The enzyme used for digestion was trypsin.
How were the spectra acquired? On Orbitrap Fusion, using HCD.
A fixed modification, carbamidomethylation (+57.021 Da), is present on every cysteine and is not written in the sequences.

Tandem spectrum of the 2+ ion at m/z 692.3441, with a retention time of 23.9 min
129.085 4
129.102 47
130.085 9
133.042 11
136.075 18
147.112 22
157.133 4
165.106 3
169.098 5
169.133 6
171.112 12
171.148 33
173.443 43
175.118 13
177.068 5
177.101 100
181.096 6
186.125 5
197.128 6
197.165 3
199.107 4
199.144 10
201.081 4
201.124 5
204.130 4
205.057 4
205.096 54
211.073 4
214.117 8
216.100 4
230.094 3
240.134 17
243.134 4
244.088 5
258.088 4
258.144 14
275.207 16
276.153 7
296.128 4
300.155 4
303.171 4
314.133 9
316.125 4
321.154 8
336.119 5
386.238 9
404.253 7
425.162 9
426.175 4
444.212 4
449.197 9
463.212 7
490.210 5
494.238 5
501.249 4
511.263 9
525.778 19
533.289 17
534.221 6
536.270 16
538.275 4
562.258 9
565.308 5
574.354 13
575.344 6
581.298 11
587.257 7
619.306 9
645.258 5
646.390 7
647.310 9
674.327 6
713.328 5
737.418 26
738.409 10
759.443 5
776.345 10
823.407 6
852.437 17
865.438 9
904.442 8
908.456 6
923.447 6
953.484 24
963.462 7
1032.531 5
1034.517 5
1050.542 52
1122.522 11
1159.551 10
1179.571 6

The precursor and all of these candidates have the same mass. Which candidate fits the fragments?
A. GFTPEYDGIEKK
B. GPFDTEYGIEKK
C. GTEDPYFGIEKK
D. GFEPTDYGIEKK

D; GFEPTDYGIEKK. A count of matched b and y ions gives 7 for A, 5 for B, 4 for C and 11 for D.

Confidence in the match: confident, 99%
Fragment assignments:
- 147.112: y1
- 275.207: y2
- 404.253: y3
- 574.354: y5
- 737.418: y6
- 852.437: y7
- 953.484: y8
- 1050.542: y9
- 525.778: y9²⁺
- 1179.571: y10
- 205.096: b2
- 129.102: y1-H2O
- 130.085: y1-NH3
- 386.238: y3-H2O
- 1032.531: y9-H2O
- 581.298: y10-H2O²⁺
- 316.125: b3-H2O
- 177.101: a2
- 171.112: internal-GI
- 181.096: internal-PT-H2O
- 199.107: internal-PT
- 240.134: internal-EK-H2O
- 243.134: internal-IE
- 258.144: internal-EK
- 300.155: internal-GIE
- 314.133: internal-PTD
- 336.119: internal-DYG
- 534.221: internal-PTDYG
- 136.075: imm. Y